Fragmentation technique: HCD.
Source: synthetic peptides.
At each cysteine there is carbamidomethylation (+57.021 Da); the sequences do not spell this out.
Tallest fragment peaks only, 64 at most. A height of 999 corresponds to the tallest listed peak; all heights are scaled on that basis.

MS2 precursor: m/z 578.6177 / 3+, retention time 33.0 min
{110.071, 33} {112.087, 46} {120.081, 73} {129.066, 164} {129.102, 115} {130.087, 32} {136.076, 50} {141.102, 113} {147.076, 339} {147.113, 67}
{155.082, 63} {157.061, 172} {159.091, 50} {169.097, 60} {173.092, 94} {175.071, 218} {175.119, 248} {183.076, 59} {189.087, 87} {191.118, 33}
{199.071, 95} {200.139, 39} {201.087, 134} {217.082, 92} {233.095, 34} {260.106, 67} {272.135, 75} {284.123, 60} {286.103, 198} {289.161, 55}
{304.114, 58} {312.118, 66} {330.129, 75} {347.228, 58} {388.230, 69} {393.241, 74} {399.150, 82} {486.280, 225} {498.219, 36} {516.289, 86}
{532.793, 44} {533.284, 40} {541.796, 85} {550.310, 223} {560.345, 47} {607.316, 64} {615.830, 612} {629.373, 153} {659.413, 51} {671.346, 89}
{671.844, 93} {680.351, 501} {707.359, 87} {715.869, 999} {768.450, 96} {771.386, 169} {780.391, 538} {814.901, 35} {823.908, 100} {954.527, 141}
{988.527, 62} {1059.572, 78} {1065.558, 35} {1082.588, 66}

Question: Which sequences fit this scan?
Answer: SSEAEMQWRLQVNR (confidence 99%)

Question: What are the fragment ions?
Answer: 112.087 immonium R-NH3; 147.076 a2+; 157.061 b2-H2O+; 159.091 immonium W; 173.092 internal EA-CO; 175.071 b2+; 175.119 y1+; 183.076 internal EA-H2O; 189.087 internal SE-CO; 199.071 internal SE-H2O; 201.087 internal EA; 217.082 internal SE; 260.106 internal MQ; 272.135 y2-NH3+; 286.103 b3-H2O+; 289.161 y2+; 304.114 b3+; 312.118 internal EAE-H2O; 330.129 internal EAE; 388.230 y3+; 393.241 y6++; 486.280 y7++; 516.289 y4+; 541.796 y8-NH3++; 550.310 y8++; 607.316 y9-NH3++; 615.830 y9++; 629.373 y5+; 671.346 y10-H2O++; 671.844 y10-NH3++; 680.351 y10++; 707.359 y11-NH3++; 715.869 y11++; 768.450 y6-NH3+; 771.386 y12-H2O++; 780.391 y12++; 814.901 y13-H2O++; 823.908 y13++; 954.527 y7-NH3+; 1082.588 y8-NH3+

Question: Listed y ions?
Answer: y1, y2, y3, y4, y5, y6, y7, y8, y9, y10, y11, y12 and y13.

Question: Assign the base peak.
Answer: The identity of the m/z 715.869 peak is y11++: the last 11 residues (AEMQWRLQVNR), charge 2+.

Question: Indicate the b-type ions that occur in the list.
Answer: b2 and b3.